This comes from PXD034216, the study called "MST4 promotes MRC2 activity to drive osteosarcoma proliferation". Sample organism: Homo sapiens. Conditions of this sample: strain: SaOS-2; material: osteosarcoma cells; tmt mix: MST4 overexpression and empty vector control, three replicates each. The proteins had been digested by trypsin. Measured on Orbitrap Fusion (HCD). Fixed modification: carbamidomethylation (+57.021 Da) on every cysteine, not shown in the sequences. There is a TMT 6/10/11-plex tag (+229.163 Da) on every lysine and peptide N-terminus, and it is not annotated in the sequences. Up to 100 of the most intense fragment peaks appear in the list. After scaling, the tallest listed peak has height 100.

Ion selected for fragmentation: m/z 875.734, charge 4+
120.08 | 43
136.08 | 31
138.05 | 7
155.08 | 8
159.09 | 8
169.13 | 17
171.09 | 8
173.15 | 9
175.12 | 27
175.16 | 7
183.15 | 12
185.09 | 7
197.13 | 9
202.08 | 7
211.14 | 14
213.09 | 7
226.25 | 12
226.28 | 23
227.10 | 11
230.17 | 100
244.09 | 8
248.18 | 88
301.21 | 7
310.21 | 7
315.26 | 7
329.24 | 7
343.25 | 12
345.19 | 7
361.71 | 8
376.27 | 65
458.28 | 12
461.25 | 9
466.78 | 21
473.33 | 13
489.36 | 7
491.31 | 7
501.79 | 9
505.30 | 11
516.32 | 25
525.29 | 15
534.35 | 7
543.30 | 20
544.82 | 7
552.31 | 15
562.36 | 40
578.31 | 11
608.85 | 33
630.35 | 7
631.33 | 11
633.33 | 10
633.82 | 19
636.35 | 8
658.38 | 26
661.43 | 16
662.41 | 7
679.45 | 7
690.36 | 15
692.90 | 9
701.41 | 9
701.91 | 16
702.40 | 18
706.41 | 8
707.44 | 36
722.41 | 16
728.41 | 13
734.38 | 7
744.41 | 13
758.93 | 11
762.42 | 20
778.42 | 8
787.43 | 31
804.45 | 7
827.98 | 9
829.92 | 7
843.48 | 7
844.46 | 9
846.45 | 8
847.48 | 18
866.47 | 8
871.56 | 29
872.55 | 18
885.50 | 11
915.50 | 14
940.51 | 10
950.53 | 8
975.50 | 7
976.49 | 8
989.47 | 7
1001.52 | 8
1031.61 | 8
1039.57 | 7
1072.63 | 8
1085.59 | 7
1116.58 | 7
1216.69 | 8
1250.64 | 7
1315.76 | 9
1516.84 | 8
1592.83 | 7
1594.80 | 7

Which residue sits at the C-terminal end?
Lysine, written K.

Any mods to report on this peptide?
No modification to report.

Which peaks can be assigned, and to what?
{"376.27": "y1", "562.36": "y2", "661.43": "y3", "871.56": "y5", "1072.63": "y7", "915.50": "y14^2", "872.55": "b4", "544.82": "b6^2", "1216.69": "b7", "608.85": "b7^2", "1315.76": "b8", "658.38": "b8^2", "701.91": "b9^2", "1516.84": "b10", "758.93": "b10^2", "787.43": "b11^2", "885.50": "b13^2", "692.90": "b9-H2O^2", "778.42": "b11-H2O^2", "310.21": "int. PLV", "159.09": "W immonium", "230.17": "whole tag"}

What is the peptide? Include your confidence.
KADVSEQVSNGPVESVTLENSPLVWK
Estimated confidence: firm
Next best: none found